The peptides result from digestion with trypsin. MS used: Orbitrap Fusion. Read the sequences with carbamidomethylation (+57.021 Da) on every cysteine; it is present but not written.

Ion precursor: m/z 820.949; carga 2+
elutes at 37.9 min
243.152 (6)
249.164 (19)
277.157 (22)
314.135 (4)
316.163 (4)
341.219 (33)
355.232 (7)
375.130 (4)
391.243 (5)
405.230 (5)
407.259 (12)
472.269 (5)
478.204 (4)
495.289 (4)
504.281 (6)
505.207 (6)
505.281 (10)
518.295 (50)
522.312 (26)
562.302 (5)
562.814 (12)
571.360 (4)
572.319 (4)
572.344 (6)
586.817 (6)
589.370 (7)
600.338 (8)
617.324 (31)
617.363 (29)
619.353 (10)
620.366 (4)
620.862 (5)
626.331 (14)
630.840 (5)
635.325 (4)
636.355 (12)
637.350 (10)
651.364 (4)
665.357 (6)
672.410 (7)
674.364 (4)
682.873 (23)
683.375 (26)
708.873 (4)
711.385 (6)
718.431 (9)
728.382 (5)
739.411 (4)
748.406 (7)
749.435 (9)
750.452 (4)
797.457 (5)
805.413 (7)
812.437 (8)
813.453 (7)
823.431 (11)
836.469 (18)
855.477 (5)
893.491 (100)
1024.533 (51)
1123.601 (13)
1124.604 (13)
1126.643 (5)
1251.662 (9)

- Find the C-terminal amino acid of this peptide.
  The residue is arginine (R).

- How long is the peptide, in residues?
  It has 14 residues.

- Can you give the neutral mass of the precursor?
  It comes to 1639.883 Da, via (m/z − 1.00728) × 2.

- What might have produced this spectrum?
  YIIQVMGSLNPHLR, very high

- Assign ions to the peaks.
  277.157 (b2); 341.219 (internal IQV); 355.232 (internal IIQ); 505.281 (y4-NH3); 518.295 (b4); 522.312 (y4); 562.302 (y10²⁺); 589.370 (a5); 600.338 (b5-NH3); 617.324 (y11-H2O²⁺); 617.363 (b5); 626.331 (y11²⁺); 636.355 (y5); 674.364 (y12-NH3²⁺); 682.873 (y12²⁺); 683.375 (y12²⁺ M+1); 739.411 (y13²⁺); 748.406 (b6); 749.435 (y6); 812.437 (p-NH3²⁺); 836.469 (y7); 893.491 (y8); 1024.533 (y9); 1123.601 (y10); 1124.604 (y10 M+1); 1251.662 (y11)

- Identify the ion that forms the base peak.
  The peak at m/z 893.491 is assigned to y8, which represents the last 8 residues (GSLNPHLR), charge 1+.

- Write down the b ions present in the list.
  b2, b4, b5 and b6.

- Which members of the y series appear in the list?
  y4, y5, y6, y7, y8, y9, y10, y11, y12 and y13.

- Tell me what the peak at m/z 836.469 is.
  m/z 836.469 is assigned as y7, that is, the last 7 residues (SLNPHLR), charge 1+.